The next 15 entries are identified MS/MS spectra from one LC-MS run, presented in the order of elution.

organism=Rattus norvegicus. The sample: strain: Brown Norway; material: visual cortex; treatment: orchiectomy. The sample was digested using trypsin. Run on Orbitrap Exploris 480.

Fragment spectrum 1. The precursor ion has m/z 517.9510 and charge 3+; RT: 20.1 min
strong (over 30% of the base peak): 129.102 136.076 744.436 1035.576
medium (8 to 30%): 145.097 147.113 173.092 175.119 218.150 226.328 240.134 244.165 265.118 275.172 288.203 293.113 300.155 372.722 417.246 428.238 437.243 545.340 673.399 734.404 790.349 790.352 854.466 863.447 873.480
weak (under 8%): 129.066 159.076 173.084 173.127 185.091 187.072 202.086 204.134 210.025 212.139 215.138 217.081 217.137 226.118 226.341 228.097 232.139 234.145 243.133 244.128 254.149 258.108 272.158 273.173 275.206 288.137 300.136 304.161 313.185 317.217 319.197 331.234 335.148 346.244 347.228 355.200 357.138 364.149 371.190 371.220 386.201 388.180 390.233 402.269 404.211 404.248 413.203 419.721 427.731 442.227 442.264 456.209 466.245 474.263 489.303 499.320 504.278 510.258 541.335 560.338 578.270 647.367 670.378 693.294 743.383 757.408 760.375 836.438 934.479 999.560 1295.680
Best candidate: KQPSKEPSEVPTPK - 0.90
Fragment annotation:
129.102	y1-H2O
147.113	y1
240.134	b2-NH3
244.165	y2
854.466	y8
442.264	y4
1295.680	y12
427.731	y8++
757.408	y7
541.335	y5
670.378	y6

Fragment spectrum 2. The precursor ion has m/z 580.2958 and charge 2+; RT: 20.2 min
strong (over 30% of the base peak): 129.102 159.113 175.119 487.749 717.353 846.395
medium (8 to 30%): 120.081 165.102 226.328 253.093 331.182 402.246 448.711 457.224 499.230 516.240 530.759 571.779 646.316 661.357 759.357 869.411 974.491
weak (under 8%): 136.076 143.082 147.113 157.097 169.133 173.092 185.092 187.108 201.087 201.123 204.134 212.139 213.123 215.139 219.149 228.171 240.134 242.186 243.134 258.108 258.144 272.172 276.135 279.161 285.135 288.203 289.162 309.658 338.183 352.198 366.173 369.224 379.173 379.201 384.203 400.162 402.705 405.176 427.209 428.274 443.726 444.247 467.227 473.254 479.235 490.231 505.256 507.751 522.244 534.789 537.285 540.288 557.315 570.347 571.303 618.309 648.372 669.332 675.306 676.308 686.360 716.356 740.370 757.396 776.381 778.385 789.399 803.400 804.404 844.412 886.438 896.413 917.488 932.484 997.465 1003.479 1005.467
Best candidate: VFHDGC[Carbamidomethyl]LRR - 0.95
Fragment annotation:
175.119	y1
120.081	F immonium
331.182	y5++
448.711	y7-NH3++
457.224	y7++
499.230	b4
661.357	y5
759.357	y6-NH3
571.779	p-NH3++
530.759	y8++
219.149	a2
384.203	b3
896.413	y7-NH3
522.244	y8-NH3++
400.162	internal FHD
776.381	y6

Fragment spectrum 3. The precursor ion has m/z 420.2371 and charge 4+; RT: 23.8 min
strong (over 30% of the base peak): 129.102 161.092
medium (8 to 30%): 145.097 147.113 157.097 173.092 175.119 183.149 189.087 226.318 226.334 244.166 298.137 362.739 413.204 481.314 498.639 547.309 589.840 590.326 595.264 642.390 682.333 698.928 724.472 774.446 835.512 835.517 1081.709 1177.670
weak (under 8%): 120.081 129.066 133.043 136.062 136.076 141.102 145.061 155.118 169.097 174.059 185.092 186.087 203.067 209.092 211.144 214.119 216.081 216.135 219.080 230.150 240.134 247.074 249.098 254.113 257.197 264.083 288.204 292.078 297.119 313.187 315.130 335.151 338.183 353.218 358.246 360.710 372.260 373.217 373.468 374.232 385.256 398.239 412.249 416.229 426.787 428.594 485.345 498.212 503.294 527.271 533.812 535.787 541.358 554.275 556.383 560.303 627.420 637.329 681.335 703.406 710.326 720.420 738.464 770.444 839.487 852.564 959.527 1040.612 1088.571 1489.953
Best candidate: TSPSKPSSAPALRPGPK - 0.90
Fragment annotation:
129.102	y1-H2O
161.092	a2
189.087	b2
1177.670	y12
244.166	y2
835.517	y8
147.113	y1
738.464	y7
373.217	y15++++
373.468	y15++++ iso1
398.239	y4

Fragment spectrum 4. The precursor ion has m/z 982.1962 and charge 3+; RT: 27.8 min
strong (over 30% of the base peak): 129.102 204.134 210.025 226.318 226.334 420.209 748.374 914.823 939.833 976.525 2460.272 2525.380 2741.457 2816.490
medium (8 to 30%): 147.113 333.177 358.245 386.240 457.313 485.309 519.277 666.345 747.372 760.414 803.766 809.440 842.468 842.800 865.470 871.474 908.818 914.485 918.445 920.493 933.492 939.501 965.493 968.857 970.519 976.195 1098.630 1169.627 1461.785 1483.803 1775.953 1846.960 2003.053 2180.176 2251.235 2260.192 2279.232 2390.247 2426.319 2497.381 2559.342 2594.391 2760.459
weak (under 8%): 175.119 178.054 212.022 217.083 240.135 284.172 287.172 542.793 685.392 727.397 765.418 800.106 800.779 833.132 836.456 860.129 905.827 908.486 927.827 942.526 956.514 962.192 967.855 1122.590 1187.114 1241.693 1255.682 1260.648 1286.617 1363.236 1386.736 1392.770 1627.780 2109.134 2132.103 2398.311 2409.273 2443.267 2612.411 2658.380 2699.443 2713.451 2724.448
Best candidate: KGTVVAEKERPHEGTRPVHAVFVSEGK - 0.99
Fragment annotation:
976.525	p-NH3+++
204.134	y2
129.102	y1-H2O
939.833	y26+++ iso1
420.209	y4
2460.272	y22
2741.457	b25
2525.380	b23
2816.490	y26
976.195	p-H2O+++
2559.342	y23
2497.381	a23
147.113	y1
666.345	y6
939.501	y26+++
2279.232	b21
2426.319	b22
519.277	y5
333.177	y3
1483.803	y14
2003.053	y18
2251.235	a21
386.240	b4
1846.960	y17
920.493	y25+++
1169.627	y11
1461.785	b13
2180.176	b20
1775.953	b16
2260.192	y20
2594.391	b24-H2O
1098.630	b10
457.313	a5
358.245	a4
485.309	b5
765.418	y7
685.392	b7
287.172	b3
942.526	b9
2713.451	a25
836.456	y8
2443.267	y22-NH3
2409.273	b22-NH3
2398.311	a22
2724.448	b25-NH3
2612.411	b24
2132.103	y19
217.083	internal SE
2109.134	b19

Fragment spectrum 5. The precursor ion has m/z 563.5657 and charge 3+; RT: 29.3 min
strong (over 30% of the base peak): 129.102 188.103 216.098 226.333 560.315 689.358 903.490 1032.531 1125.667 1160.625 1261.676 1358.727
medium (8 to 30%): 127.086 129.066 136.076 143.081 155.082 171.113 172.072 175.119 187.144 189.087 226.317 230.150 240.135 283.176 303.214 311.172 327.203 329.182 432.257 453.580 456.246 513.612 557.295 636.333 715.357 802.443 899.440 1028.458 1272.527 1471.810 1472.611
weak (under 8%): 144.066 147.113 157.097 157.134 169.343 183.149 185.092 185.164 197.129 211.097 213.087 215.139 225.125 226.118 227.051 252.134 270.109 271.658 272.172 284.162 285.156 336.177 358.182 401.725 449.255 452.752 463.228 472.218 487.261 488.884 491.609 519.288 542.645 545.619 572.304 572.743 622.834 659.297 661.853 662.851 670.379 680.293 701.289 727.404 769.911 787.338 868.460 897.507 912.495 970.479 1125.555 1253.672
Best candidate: DTAEEDDRMYGGSSR - 0.90
Fragment annotation:
175.119	y1
1028.458	y9
1472.611	y13
189.087	a2
1272.527	y11
136.076	Y immonium
701.289	y12++
463.228	y5
787.338	y14++
270.109	b3-H2O
Another precursor seems to contribute: NTLPTKETIEQEKR/3 at m/z 562.97, with b2 216.098, y2 303.214, b3 329.182, y3 432.257, y4 560.315, y5 689.358, y6 802.443, y7 903.490, y8 1032.531, y9 1160.625, y10 1261.676, y11 1358.727, y12 1471.810

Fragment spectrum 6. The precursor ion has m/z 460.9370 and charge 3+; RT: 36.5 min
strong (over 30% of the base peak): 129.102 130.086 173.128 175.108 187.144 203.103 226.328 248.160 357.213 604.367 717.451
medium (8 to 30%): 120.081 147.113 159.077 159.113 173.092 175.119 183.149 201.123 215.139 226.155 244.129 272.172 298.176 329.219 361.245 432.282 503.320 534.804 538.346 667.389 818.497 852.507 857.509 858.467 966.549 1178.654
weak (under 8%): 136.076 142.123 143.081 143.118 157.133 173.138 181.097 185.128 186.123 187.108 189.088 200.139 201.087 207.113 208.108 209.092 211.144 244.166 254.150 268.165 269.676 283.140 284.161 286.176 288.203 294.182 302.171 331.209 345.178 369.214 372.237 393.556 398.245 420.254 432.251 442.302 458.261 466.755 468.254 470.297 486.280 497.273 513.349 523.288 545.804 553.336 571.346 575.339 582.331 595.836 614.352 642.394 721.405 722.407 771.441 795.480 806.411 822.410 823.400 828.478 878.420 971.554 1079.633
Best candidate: SLTINGKEHLLR - 0.90
Fragment annotation:
173.128	a2
966.549	y8
201.123	b2
175.119	y1
852.507	y7
538.346	y4
667.389	y5
582.331	y10-NH3++
288.203	y2
398.245	y6++
1079.633	y9
284.161	b3-H2O
795.480	y6
302.171	b3
269.676	y4++
Another precursor seems to contribute: SVQPISEERIPK/3 at m/z 461.59, with y1 147.113, b2 187.108, y2 244.166, y4 513.349, y5 642.394, y6 771.441, y7 858.467, y8 971.554

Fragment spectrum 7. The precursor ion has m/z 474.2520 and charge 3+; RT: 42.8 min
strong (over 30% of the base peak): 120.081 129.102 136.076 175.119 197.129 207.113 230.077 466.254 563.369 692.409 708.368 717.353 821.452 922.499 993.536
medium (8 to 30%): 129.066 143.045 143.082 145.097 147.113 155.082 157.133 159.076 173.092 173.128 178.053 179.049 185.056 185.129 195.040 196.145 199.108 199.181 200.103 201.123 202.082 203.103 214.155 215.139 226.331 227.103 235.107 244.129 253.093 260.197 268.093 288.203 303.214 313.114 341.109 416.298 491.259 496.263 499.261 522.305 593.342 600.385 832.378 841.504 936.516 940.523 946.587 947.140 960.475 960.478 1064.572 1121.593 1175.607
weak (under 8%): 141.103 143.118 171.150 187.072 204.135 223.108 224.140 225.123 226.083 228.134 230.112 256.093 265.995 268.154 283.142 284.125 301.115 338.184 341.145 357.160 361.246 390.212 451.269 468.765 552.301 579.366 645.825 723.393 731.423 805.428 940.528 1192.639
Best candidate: SFLLKDPETSQR - 0.99
Fragment annotation:
175.119	y1
120.081	F immonium
207.113	a2
717.353	y6
491.259	y4
832.378	y7
235.107	b2
960.475	y8
390.212	y3
Another precursor seems to contribute: DNAGAATEEFIKR/3 at m/z 474.57, with b2 230.077, b3 301.115, y2 303.214, y3 416.298, y4 563.369, y5 692.409, y6 821.452, y7 922.499, y8 993.536, y9 1064.572, y10 1121.593, y11 1192.639

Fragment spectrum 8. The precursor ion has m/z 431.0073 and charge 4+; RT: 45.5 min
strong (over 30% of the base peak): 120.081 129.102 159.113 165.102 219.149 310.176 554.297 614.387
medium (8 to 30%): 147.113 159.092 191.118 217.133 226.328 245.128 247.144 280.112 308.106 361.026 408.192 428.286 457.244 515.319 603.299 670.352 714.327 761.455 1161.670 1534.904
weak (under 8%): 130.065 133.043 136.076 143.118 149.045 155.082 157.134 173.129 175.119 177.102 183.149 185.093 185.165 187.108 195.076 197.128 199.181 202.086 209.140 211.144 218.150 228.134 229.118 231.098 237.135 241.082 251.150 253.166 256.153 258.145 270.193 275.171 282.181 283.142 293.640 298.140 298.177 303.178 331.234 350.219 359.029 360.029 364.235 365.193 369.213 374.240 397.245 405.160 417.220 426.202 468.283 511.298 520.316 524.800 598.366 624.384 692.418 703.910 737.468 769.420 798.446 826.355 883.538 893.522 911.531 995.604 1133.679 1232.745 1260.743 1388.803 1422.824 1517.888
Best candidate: SVIRLDGDKLIHVQK - 0.90
Fragment annotation:
159.113	a2
129.102	y1-H2O
147.113	y1
1534.904	y13
187.108	b2
511.298	y4
624.384	y5
258.145	y2-NH3
737.468	y6
374.240	y3
275.171	y2
282.181	b3-H2O
1517.888	y13-NH3
256.153	y4++
Another precursor seems to contribute: VFVSPLAK/2 at m/z 430.77, with y2 218.150, b2 247.144, y3 331.234, y4 428.286, y5 515.319, y6 614.387, y7 761.455

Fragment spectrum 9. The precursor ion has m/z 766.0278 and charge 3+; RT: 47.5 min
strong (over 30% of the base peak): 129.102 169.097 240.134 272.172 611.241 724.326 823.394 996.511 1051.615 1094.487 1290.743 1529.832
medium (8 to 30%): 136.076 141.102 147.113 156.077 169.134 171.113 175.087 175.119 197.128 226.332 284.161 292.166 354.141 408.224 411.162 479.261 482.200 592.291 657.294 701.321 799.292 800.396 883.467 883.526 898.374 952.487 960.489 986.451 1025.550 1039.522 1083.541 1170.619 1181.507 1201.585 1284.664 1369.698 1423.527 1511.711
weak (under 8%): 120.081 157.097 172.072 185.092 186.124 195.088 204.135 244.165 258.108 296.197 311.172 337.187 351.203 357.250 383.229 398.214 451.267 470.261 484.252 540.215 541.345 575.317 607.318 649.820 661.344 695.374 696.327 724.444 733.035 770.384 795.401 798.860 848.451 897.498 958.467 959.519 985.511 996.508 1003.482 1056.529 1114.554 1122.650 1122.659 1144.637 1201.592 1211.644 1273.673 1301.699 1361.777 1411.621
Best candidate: LQDFFTTDPDLEEFQEPPK - 0.90
Fragment annotation:
129.102	y1-H2O
986.451	y8-NH3
147.113	y1
171.113	y3++
470.261	y4
1003.482	y8
244.165	y2
120.081	F immonium

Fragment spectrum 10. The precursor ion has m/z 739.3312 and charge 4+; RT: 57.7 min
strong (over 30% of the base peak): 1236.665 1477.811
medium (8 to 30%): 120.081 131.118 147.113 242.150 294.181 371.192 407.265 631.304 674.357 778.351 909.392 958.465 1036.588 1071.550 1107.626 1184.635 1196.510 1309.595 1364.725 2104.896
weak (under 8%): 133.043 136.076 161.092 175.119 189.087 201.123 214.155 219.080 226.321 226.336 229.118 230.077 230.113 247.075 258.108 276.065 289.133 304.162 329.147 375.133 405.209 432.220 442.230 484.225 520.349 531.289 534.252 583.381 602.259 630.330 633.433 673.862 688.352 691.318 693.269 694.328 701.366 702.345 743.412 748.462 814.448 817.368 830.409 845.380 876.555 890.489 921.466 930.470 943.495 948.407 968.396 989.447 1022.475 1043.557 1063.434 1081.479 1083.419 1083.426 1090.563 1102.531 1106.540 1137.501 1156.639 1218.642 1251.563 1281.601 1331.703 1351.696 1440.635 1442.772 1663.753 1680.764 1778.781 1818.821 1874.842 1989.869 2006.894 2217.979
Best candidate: TSGDNDGQKKVQEEFDIDMDAPETER - 0.90
Fragment annotation:
631.304	y5
120.081	F immonium
1989.869	b18-NH3
2006.894	b18
175.119	y1
817.368	y7
1778.781	b16
1874.842	b17-NH3
702.345	y6
405.209	y3
534.252	y4
189.087	b2
161.092	a2
694.328	b13++
948.407	y8
1063.434	y9
1663.753	b15
304.162	y2
Another precursor seems to contribute: LQEAC[Carbamidomethyl]KDILLFK/2 at m/z 739.41, with y1 147.113, b2 242.150, y2 294.181, b3 371.192, y3 407.265, b4 442.230, y4 520.349, b5 602.259, y5 633.433, y6 748.462, b7 845.380, y7 876.555, b8 958.465, y8 1036.588, b9 1071.550, y9 1107.626, b10 1184.635, y10 1236.665, b11 1331.703, y11 1364.725

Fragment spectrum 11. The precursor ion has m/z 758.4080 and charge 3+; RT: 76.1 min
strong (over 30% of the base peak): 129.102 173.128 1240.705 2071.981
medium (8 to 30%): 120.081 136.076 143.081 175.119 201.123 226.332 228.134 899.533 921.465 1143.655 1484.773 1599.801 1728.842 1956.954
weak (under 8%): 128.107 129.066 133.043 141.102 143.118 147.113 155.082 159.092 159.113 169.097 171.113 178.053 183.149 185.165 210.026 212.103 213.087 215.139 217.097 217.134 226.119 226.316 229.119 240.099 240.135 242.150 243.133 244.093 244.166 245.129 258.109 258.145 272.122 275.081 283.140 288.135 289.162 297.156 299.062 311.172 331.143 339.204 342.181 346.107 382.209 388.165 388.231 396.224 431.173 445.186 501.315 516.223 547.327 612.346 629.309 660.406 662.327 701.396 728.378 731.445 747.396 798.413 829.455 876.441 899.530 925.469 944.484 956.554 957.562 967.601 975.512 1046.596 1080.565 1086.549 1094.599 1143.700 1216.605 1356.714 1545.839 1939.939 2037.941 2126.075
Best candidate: INC[Carbamidomethyl]VAAVFSAPPFPAAIGSQKK - 0.99
Fragment annotation:
1240.705	y12
129.102	y1-H2O
120.081	F immonium
1143.655	y11
228.134	b2
147.113	y1
240.135	internal PAA
388.165	b3
242.150	internal VAA
133.043	C(cam) immonium
342.181	internal PPF
547.327	y5
899.530	y9
731.445	y7
728.378	b7
331.143	internal C[Carbamidomethyl]VA
1046.596	y10
1080.565	y21++
445.186	internal NC[Carbamidomethyl]VA
629.309	b6
258.145	internal IGS
612.346	y12-NH3++
660.406	y6
1545.839	y15
Another precursor seems to contribute: SIDDLEDQLYHQLEQNRR/3 at m/z 758.04, with y1 175.119, b2 201.123, y10 1356.714, y11 1484.773, y12 1599.801, y13 1728.842, y15 1956.954, y16 2071.981

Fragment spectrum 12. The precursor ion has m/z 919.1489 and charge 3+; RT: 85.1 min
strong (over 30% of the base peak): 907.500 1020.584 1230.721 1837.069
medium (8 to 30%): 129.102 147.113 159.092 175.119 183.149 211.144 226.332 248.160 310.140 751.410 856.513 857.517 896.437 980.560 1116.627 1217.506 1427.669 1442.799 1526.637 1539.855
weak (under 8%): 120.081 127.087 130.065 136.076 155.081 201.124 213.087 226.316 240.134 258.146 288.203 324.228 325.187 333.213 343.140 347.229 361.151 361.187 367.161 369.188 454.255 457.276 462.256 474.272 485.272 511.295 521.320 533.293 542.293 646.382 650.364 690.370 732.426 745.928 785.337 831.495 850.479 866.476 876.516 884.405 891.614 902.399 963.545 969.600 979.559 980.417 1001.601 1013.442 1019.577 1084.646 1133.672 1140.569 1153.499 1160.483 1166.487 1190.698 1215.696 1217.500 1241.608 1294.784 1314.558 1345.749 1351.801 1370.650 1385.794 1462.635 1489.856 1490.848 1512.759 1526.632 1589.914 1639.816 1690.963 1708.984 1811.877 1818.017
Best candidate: RPDKHFDPFTEGIVDGIVANTLSVK - 0.90
Fragment annotation:
129.102	y1-H2O
1427.669	b12
896.437	b7
1116.627	y11
147.113	y1
1215.696	y12
831.495	y8
120.081	F immonium
1001.601	y10
732.426	y7
369.188	b3
1639.816	b14
1370.650	b11
1385.794	y14
1241.608	b10
333.213	y3
1140.569	b9
1811.877	b16
Another precursor seems to contribute: KEGGLGPLNIPLLADVTK/2 at m/z 918.03, with y2 248.160, b2 258.146, y3 347.229, y4 462.256, b5 485.272, y5 533.293, b6 542.293, y6 646.382, y8 856.513, b9 866.476, y9 969.600, b10 979.559

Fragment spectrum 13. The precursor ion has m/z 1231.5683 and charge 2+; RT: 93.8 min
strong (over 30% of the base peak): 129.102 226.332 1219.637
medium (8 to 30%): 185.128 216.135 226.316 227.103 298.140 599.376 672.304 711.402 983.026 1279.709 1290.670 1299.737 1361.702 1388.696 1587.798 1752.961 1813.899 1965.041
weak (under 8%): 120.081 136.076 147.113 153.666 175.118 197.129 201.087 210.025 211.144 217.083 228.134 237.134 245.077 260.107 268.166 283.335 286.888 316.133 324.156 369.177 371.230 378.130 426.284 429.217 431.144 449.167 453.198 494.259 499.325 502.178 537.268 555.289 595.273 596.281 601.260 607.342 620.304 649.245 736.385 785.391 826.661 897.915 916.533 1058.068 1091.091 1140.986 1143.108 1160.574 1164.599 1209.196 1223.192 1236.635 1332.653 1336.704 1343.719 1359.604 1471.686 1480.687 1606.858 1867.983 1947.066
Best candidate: AFDDEAPEPEAAPSLWEIEFAK - 0.90
Fragment annotation:
129.102	y1-H2O
1219.637	y10
1587.798	y14
1813.899	y16
1290.670	y11
1361.702	y12
736.385	y6
120.081	F immonium
785.391	y14-H2O++
147.113	y1
649.245	b6
494.259	y4
607.342	y5
316.133	b3-H2O
449.167	b4

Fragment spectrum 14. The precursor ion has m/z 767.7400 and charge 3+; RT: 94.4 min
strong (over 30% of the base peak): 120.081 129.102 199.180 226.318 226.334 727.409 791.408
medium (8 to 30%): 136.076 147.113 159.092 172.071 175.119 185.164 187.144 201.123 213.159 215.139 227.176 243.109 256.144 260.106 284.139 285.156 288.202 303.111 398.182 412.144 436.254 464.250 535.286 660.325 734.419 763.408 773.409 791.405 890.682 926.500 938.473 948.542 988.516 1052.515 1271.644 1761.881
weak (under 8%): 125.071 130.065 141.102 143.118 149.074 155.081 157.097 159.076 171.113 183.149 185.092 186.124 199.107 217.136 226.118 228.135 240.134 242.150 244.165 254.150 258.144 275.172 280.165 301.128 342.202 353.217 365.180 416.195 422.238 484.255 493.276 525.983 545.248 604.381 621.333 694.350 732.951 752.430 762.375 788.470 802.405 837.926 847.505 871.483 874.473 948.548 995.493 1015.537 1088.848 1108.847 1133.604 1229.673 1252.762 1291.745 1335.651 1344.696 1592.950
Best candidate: QPVGVASIITPWNFPSAM[Oxidation]ITR - 0.90
Fragment annotation:
120.081	F immonium
791.408	y7
727.409	y7-CH4SO
175.119	y1
398.182	internal PWN
159.092	W immonium
464.250	b5-NH3
938.473	y8
1271.644	y11-CH4SO
988.516	y9-CH4SO
734.419	b8-H2O
1052.515	y9
535.286	b6-NH3
874.473	y8-CH4SO
254.150	internal PVG
226.118	b2
1335.651	y11
240.134	internal VAS-H2O
258.144	internal VAS
545.248	internal PWNF
621.333	b7-H2O
694.350	y6
752.430	b8
353.217	internal PVGV
847.505	b9-H2O
948.548	b10-H2O
365.180	b4-NH3
228.135	internal GVA
186.124	y3-H2O++

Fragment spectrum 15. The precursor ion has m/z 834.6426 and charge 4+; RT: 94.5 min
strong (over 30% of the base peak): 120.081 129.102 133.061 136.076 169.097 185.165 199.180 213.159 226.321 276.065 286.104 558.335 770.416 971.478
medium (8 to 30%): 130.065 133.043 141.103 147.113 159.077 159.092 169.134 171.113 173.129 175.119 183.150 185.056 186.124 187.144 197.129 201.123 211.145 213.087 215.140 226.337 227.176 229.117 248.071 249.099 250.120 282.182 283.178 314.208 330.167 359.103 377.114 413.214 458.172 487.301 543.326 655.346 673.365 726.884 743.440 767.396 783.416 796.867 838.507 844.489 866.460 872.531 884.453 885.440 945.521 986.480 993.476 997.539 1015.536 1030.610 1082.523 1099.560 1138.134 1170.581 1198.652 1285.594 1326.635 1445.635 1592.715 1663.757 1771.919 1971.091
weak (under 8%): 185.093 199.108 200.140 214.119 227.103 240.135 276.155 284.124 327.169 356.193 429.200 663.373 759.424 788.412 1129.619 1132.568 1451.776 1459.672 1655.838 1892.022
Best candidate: DC[Carbamidomethyl]TVEMPILKDVATVAFC[Carbamidomethyl]DAQSTQEIHEK - 0.90
Fragment annotation:
120.081	F immonium
129.102	y1-H2O
971.478	y8
276.065	b2
413.214	y3
1445.635	y12
1170.581	y10
147.113	y1
1285.594	y11
248.071	a2
1592.715	y13
330.167	internal TVE
359.103	b3-H2O
655.346	y5
458.172	b4-H2O
1082.523	y9-NH3
884.453	y7
133.043	C(cam) immonium
377.114	b3
796.867	y13++
1663.757	y14
276.155	y2
429.200	y11+++
Another precursor seems to contribute: VLTPTQVMNRPSSISWDGLDPGKLYTLVLTDPDAPSRK/5 at m/z 834.44, with b2 213.159, b3 314.208, y4 487.301, y5 558.335, y6 673.365, y7 770.416, y8 885.440, y11 1198.652, y18 1971.091